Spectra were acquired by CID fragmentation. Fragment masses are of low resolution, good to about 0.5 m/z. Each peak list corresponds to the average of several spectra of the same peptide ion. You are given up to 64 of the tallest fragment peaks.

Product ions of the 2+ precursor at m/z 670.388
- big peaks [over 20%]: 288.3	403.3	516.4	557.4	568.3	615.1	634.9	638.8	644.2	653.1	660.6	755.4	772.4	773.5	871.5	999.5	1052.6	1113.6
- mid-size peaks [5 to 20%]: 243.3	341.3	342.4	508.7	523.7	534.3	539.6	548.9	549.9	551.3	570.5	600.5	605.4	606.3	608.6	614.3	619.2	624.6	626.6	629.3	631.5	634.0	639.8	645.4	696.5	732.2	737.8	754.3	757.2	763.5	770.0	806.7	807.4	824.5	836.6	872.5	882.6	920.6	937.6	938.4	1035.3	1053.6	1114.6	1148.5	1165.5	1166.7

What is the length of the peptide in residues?
Peptide length = 11 residues.

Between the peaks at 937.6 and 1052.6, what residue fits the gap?
The spacing comes out at 115.0. That corresponds to aspartate (D), residue mass 115.0.

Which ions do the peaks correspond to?
288.3 y_2 +LR
403.3 y_3 +D
516.4 y_4 +L
644.2 y_5 +Q
772.4 y_6 +Q
871.5 y_7 +V
999.5 y_8 +Q
1113.6 y_9 +N
557.4 y_9^2+
341.3 b_3 +LLN
568.3 b_5 +QV
696.5 b_6 +Q
824.5 b_7 +Q
937.6 b_8 +L
1052.6 b_9 +D
1165.5 b_10 +L
755.4 y_6-NH3
551.3 b_5-NH3
807.4 b_7-NH3
920.6 b_8-NH3
1148.5 b_10-NH3
773.5 y_6 iso1
872.5 y_7 iso1
938.4 b_8 iso1
1053.6 b_9 iso1
1114.6 y_9 iso1
1166.7 b_10 iso1

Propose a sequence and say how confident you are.
* LLNQVQQLDLR (firm, 99%)

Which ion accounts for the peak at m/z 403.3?
m/z 403.3 is assigned as y_3, that is, the last 3 residues (DLR), charge 1+.

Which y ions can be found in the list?
y2, y3, y4, y5, y6, y7, y8 and y9.

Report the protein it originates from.
Probable UDP-N-acetylglucosamine pyrophosphorylase (uap1, O94617), residues 38 to 48.

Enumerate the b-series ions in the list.
b3, b5, b6, b7, b8, b9 and b10.